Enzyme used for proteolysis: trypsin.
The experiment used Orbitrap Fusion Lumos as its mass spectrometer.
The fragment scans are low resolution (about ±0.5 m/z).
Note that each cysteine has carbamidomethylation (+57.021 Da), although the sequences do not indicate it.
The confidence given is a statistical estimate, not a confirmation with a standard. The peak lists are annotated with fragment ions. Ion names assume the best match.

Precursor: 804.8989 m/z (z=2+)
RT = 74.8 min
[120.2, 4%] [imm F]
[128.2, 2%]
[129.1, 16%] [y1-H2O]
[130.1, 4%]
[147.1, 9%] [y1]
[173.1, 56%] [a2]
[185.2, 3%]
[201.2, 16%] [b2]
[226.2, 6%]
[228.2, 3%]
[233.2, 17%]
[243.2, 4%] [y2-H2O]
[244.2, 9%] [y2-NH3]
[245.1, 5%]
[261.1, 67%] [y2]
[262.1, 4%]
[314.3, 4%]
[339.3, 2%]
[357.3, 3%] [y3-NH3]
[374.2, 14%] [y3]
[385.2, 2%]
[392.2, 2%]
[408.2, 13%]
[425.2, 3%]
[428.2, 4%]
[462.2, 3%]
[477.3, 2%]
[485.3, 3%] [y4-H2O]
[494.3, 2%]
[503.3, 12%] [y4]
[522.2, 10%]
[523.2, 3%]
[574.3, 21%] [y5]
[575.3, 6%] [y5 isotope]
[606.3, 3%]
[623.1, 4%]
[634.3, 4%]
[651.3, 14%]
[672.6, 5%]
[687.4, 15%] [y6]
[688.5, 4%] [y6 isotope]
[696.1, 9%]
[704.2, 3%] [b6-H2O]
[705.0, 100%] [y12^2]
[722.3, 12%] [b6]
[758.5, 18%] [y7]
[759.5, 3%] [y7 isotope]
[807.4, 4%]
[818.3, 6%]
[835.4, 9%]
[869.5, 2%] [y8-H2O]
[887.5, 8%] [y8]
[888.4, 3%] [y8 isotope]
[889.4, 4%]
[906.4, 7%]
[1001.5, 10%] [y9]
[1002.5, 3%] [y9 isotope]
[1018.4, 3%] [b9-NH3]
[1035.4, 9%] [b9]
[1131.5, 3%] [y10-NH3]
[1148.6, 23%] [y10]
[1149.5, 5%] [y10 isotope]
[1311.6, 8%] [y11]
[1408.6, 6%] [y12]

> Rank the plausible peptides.
TVPM(diox)FNEALAELNK (0.90)

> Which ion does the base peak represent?
The ion y12^2 accounts for m/z 705.0: the last 12 residues (PMFNEALAELNK), charge 2+.

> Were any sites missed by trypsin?
No.

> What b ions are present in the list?
b2, b6 and b9.

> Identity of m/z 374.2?
Peak m/z 374.2 -> y3: the last 3 residues (LNK), charge 1+.